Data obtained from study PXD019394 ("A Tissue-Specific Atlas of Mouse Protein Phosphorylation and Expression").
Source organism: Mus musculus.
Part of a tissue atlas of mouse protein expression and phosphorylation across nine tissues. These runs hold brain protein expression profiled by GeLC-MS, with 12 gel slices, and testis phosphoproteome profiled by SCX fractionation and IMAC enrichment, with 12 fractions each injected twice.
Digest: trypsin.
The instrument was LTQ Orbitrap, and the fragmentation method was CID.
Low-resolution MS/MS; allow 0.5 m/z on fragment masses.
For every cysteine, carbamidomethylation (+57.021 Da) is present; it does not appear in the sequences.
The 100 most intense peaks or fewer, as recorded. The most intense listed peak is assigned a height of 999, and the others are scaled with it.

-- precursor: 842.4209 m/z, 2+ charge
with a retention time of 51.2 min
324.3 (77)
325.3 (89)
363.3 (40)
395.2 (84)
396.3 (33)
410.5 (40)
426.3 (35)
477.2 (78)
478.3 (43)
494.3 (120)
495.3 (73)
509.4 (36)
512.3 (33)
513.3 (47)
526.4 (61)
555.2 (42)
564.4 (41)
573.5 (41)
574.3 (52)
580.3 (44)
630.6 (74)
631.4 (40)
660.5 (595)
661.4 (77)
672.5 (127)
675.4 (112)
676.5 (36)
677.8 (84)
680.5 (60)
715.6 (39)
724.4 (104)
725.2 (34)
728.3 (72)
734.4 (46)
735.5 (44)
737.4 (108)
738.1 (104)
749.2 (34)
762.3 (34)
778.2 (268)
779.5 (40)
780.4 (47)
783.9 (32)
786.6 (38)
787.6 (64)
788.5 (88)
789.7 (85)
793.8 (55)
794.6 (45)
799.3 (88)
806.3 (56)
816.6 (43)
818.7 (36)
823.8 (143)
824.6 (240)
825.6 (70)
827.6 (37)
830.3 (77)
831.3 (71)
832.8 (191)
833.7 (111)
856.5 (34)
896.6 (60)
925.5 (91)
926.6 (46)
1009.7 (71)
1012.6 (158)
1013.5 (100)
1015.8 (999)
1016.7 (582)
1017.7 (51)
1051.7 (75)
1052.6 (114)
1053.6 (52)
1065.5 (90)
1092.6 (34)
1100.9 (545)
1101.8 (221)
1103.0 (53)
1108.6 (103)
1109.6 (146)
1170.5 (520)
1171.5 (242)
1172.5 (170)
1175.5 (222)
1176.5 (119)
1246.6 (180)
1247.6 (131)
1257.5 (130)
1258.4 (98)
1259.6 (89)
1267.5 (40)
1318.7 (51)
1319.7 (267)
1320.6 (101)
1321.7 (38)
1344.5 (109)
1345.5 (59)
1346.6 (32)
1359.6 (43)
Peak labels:
512.3  y4
675.4  y5 +Y
788.5  y6 +I
925.5  y7 +H
1012.6  y8 +S
1175.5  y9 +Y
1246.6  y10 +A
1359.6  y11 +I
737.4  y12++ +N
325.3  b3 +PLN
509.4  b5 +IA
672.5  b6 +Y
896.6  b8 +SH
1009.7  b9 +I
494.3  y4-H2O
1318.7  a12
676.5  y5 isotope
926.6  y7 isotope
1013.5  y8 isotope
1176.5  y9 isotope
1247.6  y10 isotope
Possible sequences:
1. PLNIAYSHIYSSYR (prob. 90%)
Chemical formula: C78H114N20O22
Theoretical neutral mass: 1682.8417 Da
Precursor error: -8.6 ppm
Matched intensity: 18%
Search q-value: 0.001
Protein match: Cytoplasmic FMR1-interacting protein 2 (Cyfip2, Q5SQX6)
Position in protein: 892-905
Species: Mus musculus
Order taken from the database: P1-L2, S11-R14